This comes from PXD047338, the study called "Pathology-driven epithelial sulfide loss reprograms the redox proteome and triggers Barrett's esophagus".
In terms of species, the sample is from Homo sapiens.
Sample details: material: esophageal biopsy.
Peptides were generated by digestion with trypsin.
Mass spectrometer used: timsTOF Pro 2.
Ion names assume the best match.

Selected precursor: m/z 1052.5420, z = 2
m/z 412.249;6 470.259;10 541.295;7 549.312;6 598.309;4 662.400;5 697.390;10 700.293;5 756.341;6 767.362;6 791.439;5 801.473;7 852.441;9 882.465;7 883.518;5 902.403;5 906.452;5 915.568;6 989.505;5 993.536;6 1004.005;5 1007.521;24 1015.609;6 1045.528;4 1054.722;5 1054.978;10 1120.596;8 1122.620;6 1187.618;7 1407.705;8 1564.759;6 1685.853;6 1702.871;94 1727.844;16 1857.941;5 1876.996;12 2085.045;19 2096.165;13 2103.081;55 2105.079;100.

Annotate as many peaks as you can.
549.312 -> y4, 662.400 -> y5, 791.439 -> y6, 1007.521 -> y8, 1120.596 -> y9, 1407.705 -> y12, 470.259 -> b4, 541.295 -> b5, 697.390 -> b6, 989.505 -> y8-H2O

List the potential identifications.
VELQAK(fo)ADTLTDEINFLR
Assignment confidence: 0.90
Next best: none found

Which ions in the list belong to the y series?
y4, y5, y6, y8, y9 and y12.

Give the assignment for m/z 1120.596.
m/z 1120.596 is assigned as y9, that is, the last 9 residues (LTDEINFLR), charge 1+.